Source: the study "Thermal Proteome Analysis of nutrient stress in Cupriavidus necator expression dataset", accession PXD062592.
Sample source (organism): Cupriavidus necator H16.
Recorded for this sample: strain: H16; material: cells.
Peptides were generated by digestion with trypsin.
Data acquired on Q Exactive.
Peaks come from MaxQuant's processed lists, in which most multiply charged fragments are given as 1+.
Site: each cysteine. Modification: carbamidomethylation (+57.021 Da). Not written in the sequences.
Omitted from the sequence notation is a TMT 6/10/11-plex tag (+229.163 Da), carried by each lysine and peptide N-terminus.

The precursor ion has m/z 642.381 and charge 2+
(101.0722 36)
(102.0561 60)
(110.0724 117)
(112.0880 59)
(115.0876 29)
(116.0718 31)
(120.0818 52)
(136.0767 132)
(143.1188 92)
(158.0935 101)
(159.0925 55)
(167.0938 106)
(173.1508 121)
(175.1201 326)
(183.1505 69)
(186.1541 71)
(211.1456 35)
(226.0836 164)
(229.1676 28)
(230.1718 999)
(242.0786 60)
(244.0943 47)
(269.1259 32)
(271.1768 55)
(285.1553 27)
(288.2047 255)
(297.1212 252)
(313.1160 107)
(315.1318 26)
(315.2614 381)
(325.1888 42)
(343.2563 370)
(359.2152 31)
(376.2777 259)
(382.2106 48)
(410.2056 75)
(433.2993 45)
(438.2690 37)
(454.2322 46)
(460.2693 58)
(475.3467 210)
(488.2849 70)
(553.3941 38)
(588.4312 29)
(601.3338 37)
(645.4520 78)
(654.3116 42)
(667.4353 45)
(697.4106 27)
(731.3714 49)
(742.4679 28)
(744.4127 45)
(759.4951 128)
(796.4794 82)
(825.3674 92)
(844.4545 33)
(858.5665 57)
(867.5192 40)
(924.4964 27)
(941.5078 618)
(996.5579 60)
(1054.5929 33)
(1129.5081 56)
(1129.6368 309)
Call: IPINEAELR
Posterior probability: 0.99
Lower-ranked matches: nothing close
Modified residues: only the fixed ones; Elemental formula: C54[13C]4H99N14[15N]O17; Monoisotopic mass: 1282.7448 Da; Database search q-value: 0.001; Observed mass: 1282.747 Da; Residues whose order the peaks leave open: none
Matched peaks:
ion	m/z
imm E	102.0561
imm R-17	112.0880
y1-17	158.0935
y1	175.1201
tag ion	230.1718
y2-17	271.1768
y2	288.2047
internal NEA-18	297.1212
internal NEA	315.1318
a1	315.2614
internal PIN	325.1888
b1	343.2563
internal PINE	454.2322
y4	488.2849
b3	553.3941
internal PINEAE	654.3116
b4	667.4353
y6	731.3714
b5	796.4794
y7	844.4545
b6	867.5192
y8	941.5078
b7	996.5579